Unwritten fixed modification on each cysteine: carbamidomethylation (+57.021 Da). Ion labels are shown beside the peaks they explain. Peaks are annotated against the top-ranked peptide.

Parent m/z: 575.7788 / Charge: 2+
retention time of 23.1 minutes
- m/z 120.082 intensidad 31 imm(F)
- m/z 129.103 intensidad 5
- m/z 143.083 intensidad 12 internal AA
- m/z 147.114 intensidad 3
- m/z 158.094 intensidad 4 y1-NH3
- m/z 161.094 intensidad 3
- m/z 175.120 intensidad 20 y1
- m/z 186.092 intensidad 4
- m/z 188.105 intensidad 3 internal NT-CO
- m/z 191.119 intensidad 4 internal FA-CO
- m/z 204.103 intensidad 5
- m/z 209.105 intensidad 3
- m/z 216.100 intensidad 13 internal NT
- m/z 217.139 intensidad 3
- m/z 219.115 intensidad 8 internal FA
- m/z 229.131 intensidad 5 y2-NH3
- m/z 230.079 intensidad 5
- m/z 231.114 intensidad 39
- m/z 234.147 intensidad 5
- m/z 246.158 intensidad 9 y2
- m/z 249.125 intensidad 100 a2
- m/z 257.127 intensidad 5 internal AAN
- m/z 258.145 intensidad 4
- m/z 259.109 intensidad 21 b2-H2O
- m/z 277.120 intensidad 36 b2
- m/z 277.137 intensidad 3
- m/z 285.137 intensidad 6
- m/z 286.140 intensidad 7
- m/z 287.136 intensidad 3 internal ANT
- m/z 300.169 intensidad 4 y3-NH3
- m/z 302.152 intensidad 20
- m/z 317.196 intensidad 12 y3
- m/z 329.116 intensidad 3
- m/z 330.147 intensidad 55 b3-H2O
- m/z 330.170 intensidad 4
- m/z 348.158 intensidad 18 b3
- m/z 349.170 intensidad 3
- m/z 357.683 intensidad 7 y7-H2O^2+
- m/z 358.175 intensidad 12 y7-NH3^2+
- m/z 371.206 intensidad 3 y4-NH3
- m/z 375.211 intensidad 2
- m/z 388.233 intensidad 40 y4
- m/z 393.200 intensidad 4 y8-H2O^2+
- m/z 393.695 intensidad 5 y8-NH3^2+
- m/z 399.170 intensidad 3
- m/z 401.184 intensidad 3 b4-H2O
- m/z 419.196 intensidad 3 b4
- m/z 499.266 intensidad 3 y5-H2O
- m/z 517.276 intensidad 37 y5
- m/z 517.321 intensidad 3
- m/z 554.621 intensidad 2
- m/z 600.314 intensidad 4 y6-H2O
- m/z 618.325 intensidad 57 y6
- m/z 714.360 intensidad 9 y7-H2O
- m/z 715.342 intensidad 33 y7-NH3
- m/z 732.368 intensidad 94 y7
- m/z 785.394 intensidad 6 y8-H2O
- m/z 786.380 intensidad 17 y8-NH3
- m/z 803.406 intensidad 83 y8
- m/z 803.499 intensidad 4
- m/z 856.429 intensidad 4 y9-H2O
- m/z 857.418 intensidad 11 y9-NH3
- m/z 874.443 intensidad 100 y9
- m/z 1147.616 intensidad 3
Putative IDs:
1. EFAANTEAAAR [confident, 99%]
Modifications: none
Elemental formula: C48H75N15O18
Monoisotopic mass: 1149.5415 Da
Explained intensity: 86%
Bond coverage: 9 of 10
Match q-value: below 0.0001
From protein: Enhancer of mRNA-decapping protein 4 isoform X1 (LOC113501101, A0A7E5WB31)
Residues: 1100-1110
Taxon: Trichoplusia ni
Neutral mass: 1149.543 Da

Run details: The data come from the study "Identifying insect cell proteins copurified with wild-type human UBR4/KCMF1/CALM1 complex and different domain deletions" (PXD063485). Organism: Trichoplusia ni. Recorded for this sample: strain: High Five cells; material: purified recombinant human UBR4/KCMF1/CALM1 complex with copurified insect proteins; extract: HisTrap affinity and size-exclusion purification. The digesting enzyme was trypsin. Instrument = Orbitrap Exploris 480; fragmentation = HCD.